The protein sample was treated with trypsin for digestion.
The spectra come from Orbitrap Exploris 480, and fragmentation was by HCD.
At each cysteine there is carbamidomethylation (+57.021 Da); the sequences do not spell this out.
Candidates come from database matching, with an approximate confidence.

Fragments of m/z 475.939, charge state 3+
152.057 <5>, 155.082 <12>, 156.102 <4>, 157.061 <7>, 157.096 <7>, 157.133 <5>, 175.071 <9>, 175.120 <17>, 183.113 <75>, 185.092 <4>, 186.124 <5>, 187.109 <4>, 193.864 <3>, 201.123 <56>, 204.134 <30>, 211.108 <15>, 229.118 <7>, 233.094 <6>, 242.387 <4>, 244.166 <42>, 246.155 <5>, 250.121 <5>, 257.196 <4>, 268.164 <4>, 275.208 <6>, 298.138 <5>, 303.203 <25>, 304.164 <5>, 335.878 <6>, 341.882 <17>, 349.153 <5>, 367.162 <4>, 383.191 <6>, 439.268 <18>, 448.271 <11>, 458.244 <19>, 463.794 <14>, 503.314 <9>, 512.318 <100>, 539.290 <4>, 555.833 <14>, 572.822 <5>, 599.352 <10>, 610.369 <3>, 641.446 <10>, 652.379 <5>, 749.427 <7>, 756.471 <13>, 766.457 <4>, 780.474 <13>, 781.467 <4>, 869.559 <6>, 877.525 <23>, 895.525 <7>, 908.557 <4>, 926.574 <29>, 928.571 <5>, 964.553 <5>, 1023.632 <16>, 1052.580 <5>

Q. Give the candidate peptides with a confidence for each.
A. EVSSPGLDRPLKK
Assignment confidence: secure, 99%

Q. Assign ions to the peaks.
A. 275.208 is y_2 | 641.446 is y_5 | 756.471 is y_6 | 869.559 is y_7 | 926.574 is y_8 | 463.794 is y_8(2+) | 1023.632 is y_9 | 512.318 is y_9(2+) | 555.833 is y_10(2+) | 599.352 is y_11(2+) | 229.118 is b_2 | 257.196 is y_2-18 | 908.557 is y_8-18 | 503.314 is y_9-18(2+) | 211.108 is b_2-18 | 298.138 is b_3-18 | 201.123 is a_2 | 155.082 is int PG | 157.061 is int SS-18 | 157.096 is int SP-28 | 175.071 is int SS | 185.092 is int SP | 187.109 is int VS | 268.164 is int PGL | 383.191 is int PGLD | 539.290 is int PGLDR

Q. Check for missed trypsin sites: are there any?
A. 1, on the C-terminal side of K12.

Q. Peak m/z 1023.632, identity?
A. The annotation at m/z 1023.632 is y_9, which stands for the last 9 residues (PGLDRPLKK), charge 1+.